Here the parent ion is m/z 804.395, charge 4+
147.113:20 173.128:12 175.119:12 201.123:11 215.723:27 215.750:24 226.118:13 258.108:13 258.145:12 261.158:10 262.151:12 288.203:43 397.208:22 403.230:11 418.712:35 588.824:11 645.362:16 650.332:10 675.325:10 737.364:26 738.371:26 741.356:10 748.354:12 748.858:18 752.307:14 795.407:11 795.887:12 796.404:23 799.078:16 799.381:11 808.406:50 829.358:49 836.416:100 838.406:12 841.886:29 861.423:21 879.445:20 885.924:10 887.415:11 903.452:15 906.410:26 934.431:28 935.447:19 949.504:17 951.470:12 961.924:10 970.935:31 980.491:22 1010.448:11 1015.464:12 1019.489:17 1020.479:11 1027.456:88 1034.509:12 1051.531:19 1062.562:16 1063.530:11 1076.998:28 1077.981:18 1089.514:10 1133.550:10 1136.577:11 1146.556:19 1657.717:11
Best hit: DC(cam)FIVYQ(deam)GHHGDVGAPIADVILPGAAYTEK (75%)
Annotation: 836.42 [y8], 1027.46 [b19^2], 829.36 [b15^2], 418.71 [y8^2], 934.43 [b17^2], 1077.00 [b20^2], 980.49 [b28^3], 397.21 [int(PIAD)], 147.11 [y1], 949.50 [y9], 226.12 [int(GAP)], 258.15 [y2-H2O], 1657.72 [b15], 1133.55 [b21^2]

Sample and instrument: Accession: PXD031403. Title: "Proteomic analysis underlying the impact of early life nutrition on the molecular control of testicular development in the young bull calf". Taxon: Bos taurus. Sample conditions: material: testes parenchyma. Peptides were produced with trypsin as the protease. Precursors were fragmented using HCD; instrument: Q Exactive.